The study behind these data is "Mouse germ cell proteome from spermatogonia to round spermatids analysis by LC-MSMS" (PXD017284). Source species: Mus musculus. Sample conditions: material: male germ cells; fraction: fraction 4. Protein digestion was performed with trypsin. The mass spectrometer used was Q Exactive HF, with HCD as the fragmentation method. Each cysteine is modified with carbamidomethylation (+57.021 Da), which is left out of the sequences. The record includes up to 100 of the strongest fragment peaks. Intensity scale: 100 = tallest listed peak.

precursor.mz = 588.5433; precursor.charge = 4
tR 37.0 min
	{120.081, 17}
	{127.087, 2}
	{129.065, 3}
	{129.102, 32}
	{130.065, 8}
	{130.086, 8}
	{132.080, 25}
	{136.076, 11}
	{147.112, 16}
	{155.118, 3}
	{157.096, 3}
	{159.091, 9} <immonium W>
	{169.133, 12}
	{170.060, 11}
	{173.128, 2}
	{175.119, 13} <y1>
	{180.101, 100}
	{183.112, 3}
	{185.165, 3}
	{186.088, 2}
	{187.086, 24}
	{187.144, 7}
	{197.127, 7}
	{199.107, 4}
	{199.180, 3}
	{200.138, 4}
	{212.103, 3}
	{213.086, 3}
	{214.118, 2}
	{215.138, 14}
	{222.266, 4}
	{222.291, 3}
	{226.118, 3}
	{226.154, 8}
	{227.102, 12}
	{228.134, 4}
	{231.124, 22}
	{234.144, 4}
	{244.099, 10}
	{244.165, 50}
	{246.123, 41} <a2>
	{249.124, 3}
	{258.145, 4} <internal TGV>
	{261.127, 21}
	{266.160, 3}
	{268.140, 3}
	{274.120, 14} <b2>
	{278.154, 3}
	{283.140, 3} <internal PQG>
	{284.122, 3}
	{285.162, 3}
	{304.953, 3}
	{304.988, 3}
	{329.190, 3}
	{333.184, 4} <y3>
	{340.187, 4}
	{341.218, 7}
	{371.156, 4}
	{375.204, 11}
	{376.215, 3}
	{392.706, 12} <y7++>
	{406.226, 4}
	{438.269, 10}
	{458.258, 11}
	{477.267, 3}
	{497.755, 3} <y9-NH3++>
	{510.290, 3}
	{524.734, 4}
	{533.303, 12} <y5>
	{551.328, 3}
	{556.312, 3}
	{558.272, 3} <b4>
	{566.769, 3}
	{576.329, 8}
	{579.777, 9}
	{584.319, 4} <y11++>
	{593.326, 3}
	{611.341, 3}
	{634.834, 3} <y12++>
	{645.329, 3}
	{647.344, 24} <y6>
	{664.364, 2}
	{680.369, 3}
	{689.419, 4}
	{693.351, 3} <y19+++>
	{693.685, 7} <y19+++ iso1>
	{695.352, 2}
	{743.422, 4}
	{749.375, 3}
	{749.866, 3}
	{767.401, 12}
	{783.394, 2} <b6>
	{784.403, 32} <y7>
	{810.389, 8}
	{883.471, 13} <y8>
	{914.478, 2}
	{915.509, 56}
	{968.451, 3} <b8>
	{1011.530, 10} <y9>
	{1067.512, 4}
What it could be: {"SWQRPQGQDTGVQVHNSLTGR": 0.99}
Mods: none; Formula: C98H155N35O33; Monoisotopic mass: 2350.1527 Da; Mass error: -3.6 ppm; Bond coverage: 13 of 20; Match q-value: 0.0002; Taxon: Mus musculus; Stretches of unproven order: S1-W2, Q3-R4, P5-Q6, G7-Q8, G11-V12, S17-L18, T19-G20